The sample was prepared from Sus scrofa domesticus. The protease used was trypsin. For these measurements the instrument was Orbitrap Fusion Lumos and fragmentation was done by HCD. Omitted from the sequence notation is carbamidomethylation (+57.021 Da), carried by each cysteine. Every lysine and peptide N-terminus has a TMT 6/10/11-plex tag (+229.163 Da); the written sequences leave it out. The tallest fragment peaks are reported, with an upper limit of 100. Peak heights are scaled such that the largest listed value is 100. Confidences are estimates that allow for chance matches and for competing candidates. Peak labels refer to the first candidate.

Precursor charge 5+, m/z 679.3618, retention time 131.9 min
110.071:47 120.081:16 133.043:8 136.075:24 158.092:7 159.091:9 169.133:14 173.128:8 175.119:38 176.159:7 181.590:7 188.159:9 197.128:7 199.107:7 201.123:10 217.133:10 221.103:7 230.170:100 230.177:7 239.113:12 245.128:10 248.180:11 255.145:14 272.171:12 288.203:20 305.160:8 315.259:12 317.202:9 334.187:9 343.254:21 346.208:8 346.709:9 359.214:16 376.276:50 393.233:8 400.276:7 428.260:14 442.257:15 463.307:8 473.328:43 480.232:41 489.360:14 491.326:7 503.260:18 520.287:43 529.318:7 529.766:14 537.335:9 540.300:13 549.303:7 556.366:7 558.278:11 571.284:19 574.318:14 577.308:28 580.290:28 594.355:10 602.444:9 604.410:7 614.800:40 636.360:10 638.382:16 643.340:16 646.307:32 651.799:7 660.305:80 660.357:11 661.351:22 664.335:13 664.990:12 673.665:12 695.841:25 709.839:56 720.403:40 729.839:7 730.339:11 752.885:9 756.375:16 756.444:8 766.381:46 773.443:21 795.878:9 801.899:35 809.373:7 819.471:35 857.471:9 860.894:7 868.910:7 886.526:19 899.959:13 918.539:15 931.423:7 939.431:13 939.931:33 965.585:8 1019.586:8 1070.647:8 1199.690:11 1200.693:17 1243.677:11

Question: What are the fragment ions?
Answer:
110.071,imm(H)
120.081,imm(F)
133.043,imm(C(cam))
158.092,y1-NH3+
175.119,y1+
230.170,cleaved tag
305.160,y2-NH3+
317.202,b1+
334.187,int PVH
480.232,b6++
503.260,y4-NH3+
520.287,y4+
529.766,b7++
571.284,b8-H2O++
580.290,b8++
660.305,b9++
709.839,b10++
720.403,y6+
766.381,b11++
801.899,b12++
819.471,y7+
899.959,b14++
918.539,y8+
1019.586,y9+
1243.677,y11+

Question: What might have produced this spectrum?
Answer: SCRPNDVTCVLAPVHTISHTVVSLPTFR
Estimated confidence: firm, 99%

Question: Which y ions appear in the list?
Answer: y1, y4, y6, y7, y8, y9 and y11.

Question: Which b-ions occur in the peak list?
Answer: b1, b6, b7, b8, b9, b10, b11, b12 and b14.

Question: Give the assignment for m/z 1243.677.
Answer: The identity of the m/z 1243.677 peak is y11+: the last 11 residues (SHTVVSLPTFR), charge 1+.